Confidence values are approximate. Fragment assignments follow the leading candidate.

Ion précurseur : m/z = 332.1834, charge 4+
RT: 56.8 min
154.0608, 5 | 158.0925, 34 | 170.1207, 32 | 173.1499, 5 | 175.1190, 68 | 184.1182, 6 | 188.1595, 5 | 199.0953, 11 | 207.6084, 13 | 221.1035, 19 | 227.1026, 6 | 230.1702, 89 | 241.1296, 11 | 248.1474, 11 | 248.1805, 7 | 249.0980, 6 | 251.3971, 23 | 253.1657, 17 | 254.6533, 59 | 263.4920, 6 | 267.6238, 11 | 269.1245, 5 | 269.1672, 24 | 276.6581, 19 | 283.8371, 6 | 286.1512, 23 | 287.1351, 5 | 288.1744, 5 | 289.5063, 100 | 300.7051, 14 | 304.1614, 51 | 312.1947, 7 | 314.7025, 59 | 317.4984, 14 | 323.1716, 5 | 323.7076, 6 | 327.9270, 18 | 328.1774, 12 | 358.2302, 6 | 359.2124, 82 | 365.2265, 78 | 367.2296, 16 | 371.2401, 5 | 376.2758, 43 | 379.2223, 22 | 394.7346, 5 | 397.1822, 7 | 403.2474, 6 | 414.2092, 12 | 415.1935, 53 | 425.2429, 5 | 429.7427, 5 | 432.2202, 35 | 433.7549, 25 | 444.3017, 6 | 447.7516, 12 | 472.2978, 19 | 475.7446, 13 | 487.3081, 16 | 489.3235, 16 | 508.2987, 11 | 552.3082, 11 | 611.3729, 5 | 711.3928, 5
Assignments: y1 at 175.1190, y2 at 304.1614, y3 at 432.2202, y7(3+) at 323.1716, b1 at 359.2124, b2 at 472.2978, b3(2+) at 314.7025, b4(2+) at 379.2223, b5(2+) at 447.7516, y1-17 at 158.0925, y2-18 at 286.1512, y2-17 at 287.1351, y3-18 at 414.2092, y3-17 at 415.1935, y3-18(2+) at 207.6084, y7-17(2+) at 475.7446, b3-17 at 611.3729, a2 at 444.3017, parent-17(4+) at 327.9270, cleaved tag at 230.1702, parent-17(4+) iso1 at 328.1774
Proposed peptides:
- [TMT6plex]-ELREHQER, probability 0.99
Modifications: a TMT 6/10/11-plex tag on the N-terminus; Calculated mass: 1324.7051 Da; Mass error: -0.4 ppm; Explained intensity: 48%; Backbone bonds with an ion: 7 of 7; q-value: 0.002; From protein: Nucleoprotein TPR (TPR, P12270); Organism: Homo sapiens; Neutral mass: 1324.704 Da; Residues the ladder does not order: none

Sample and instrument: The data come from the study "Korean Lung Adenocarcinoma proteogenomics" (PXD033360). The sample was prepared from Homo sapiens. Recorded for this sample: material: lung tissue; clinical group: never-smoker lung adenocarcinoma without EGFR or ALK alteration; extract: tryptic peptides, high-pH reversed-phase fraction, global proteome; fraction: 11. The enzyme used for digestion was trypsin. MS2 spectra: HCD, acquired on Q Exactive.